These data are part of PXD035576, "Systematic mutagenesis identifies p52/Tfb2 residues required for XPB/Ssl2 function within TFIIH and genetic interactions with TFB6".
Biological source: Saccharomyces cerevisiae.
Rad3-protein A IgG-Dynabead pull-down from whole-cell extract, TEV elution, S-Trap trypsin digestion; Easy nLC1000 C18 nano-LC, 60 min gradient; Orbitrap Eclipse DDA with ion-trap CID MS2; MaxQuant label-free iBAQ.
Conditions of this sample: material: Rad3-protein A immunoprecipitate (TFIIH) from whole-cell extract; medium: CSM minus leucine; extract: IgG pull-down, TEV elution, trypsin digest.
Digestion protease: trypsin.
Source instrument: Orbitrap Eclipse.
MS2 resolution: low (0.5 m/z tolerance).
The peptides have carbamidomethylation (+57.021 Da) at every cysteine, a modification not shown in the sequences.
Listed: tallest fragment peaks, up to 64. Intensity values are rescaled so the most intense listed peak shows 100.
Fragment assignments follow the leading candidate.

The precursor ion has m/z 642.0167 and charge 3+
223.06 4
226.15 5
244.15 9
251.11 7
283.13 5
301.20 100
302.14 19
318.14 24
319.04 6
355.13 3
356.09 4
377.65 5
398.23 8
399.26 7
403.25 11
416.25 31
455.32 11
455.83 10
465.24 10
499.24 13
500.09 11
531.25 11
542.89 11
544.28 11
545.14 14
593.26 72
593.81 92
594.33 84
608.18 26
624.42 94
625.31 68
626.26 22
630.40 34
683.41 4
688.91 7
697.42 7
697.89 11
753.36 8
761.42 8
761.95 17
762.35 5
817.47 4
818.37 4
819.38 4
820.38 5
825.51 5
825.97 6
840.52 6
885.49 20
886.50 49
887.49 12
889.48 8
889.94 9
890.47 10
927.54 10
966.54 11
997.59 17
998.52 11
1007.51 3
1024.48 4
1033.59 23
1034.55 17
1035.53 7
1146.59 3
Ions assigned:
403.25: y3
531.25: y4
997.59: y8
499.24: y8(2+)
542.89: y9(2+)
753.36: b7
840.52: b8
927.54: b9
1024.48: b10
697.42: b13(2+)
761.42: b14(2+)
825.51: b15(2+)
889.94: b16(2+)
594.33: b5-NH3
455.32: b9-H2O(2+)
1007.51: b10-NH3
998.52: y8 isotope
Top hit: RNQLVAASSPQQLQQQK [confident, 98%]
PTMs: none
Elemental formula: C80H138N28O27
Monoisotopic mass: 1923.0286 Da
Share of listed intensity explained: 20%
Bond coverage: 8 of 16
From protein: Epsin-1 (ENT1, Q12518)
Protein positions: 320-336